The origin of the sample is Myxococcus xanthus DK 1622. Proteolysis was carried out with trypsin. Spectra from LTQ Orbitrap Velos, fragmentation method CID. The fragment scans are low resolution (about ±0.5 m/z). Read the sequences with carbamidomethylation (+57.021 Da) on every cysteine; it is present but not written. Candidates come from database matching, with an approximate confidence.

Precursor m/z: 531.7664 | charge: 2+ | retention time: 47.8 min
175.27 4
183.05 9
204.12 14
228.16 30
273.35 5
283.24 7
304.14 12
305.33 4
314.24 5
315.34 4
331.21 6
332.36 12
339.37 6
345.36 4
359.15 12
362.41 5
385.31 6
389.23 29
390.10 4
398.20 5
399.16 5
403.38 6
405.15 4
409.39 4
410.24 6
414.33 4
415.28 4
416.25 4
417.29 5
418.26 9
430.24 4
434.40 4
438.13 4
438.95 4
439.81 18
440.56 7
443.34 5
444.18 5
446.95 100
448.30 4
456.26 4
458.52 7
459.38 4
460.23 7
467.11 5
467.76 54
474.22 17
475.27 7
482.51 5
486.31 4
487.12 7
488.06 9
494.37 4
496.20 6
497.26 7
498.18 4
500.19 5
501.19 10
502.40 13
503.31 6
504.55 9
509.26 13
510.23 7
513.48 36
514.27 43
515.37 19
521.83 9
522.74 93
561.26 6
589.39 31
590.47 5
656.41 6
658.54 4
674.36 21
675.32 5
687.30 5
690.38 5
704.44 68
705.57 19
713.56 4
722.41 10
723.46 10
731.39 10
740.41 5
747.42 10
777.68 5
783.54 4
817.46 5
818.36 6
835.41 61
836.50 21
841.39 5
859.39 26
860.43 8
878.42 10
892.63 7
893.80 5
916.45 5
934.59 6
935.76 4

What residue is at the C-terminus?
Lysine, written K.

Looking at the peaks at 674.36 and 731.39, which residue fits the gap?
Spacing 57.03 -> glycine (G), residue mass 57.02.

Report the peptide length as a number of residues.
It contains 11 residues.

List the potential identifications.
GAVMDSLGQGK
Conf.: 0.99

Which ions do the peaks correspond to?
522.74 → precursor-H2O^2+
704.44 → y7
835.41 → y8
467.76 → y9^2+
589.39 → y6
228.16 → b3
389.23 → y4
859.39 → b9
836.50 → y8 isotope
674.36 → b7
705.57 → y7 isotope
474.22 → b5
204.12 → y2
502.40 → y5
359.15 → b4
332.36 → y3
731.39 → b8
418.26 → y8^2+
860.43 → b9 isotope
475.27 → b5 isotope
561.26 → b6
818.36 → y8-NH3
331.21 → a4
656.41 → b7-H2O
817.46 → y8-H2O
675.32 → b7 isotope
590.47 → y6 isotope
314.24 → y3-H2O
687.30 → y7-NH3
841.39 → b9-H2O
390.10 → y4 isotope
456.26 → b5-H2O

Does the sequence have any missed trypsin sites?
Zero.

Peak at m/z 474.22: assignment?
What appears at m/z 474.22 is b5, namely the first 5 residues (GAVMD), charge 1+.